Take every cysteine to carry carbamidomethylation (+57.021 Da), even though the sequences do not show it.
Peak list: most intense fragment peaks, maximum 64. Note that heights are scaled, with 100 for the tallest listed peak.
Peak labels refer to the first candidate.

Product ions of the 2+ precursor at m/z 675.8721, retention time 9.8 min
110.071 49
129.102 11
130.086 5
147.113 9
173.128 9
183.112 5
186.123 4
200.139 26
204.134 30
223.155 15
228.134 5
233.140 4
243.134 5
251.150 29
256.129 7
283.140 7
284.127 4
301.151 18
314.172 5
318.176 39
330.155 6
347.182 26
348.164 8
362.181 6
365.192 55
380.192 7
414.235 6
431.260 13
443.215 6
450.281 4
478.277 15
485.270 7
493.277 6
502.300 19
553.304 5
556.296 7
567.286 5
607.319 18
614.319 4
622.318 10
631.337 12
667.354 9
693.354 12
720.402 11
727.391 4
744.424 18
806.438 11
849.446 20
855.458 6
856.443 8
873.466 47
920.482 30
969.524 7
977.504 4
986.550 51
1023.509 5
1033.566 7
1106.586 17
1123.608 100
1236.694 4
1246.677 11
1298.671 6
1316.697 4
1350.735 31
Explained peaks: 110.071 (imm H); 129.102 (y1-H2O); 130.086 (y1-NH3); 147.113 (y1); 186.123 (y2-H2O); 200.139 (a2); 204.134 (y2); 223.155 (LH-CO internal); 228.134 (b2); 243.134 (LE internal); 251.150 (LH internal); 301.151 (y3-NH3); 314.172 (LEA internal); 318.176 (y3); 347.182 (b3-H2O); 348.164 (b3-NH3); 362.181 (HLE-H2O internal); 365.192 (b3); 380.192 (HLE internal); 414.235 (y4-NH3); 431.260 (y4); 443.215 (ELEA internal); 450.281 (a4); 478.277 (b4); 485.270 (y5-NH3); 493.277 (LHLE internal); 502.300 (y5); 553.304 (y10-H2O++); 607.319 (b5); 614.319 (y6-NH3); 631.337 (y6); 667.354 (p-NH3++); 720.402 (b6); 727.391 (y7-NH3); 744.424 (y7); 849.446 (b7); 855.458 (y8-H2O); 856.443 (y8-NH3); 873.466 (y8); 920.482 (b8); 969.524 (y9-NH3); 986.550 (y9); 1033.566 (b9); 1106.586 (y10-NH3); 1123.608 (y10); 1236.694 (y11); 1350.735 (p)
Putative peptide: NLHLELEALNGK (prob. 0.99)
Mods: none; Formula: C59H99N17O19; Monoisotopic mass: 1349.7303 Da; Share of listed intensity explained: 88%; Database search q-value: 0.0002; Precursor neutral mass: 1349.730 Da; Residues the ladder does not order: none

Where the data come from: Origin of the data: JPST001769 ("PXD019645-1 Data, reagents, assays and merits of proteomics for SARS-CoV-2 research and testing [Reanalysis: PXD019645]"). The proteins were cleaved with trypsin. Instrument | Orbitrap Fusion Lumos.